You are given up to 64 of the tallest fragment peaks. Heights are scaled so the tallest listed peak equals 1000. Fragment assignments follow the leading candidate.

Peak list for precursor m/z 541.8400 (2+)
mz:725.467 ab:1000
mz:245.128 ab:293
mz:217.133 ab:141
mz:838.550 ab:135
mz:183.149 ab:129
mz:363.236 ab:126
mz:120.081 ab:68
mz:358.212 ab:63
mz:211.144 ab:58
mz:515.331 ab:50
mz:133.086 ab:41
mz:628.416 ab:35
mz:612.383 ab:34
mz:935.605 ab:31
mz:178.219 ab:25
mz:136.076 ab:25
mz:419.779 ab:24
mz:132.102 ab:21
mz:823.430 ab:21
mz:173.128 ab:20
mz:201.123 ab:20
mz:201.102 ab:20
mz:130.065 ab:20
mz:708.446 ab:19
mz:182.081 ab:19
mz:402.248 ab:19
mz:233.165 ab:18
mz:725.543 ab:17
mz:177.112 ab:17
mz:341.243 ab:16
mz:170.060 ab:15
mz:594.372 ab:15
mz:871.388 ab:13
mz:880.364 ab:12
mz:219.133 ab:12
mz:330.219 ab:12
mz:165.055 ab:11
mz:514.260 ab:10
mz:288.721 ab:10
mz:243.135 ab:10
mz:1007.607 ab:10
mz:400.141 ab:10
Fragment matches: y1 +L 132.102; y3 +NR 402.248; y4 +I 515.331; y5 +L 628.416; y6 +P 725.467; y6^2 363.236; y7 +I 838.550; y7^2 419.779; y8 +P 935.605; b2 +FP 245.128; b3 +I 358.212; y6-17 708.446; a2 217.133; a3 330.219; PI-28 internal 183.149; PI internal 211.144; PLINR internal 594.372; imm(F) 120.081
Peptide candidates: {"FPIPLINRL": "99%"}
Formula: C53H87N13O11; Monoisotopic mass: 1081.6648 Da; Share of listed intensity explained: 84%; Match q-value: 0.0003; Measured neutral mass: 1081.665 Da

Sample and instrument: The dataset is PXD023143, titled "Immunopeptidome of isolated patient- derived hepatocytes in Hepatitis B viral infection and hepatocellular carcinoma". Sample source (organism): Homo sapiens. The workflow contained no protease digestion step. Acquisition details: instrument Orbitrap Fusion Lumos, fragmentation HCD.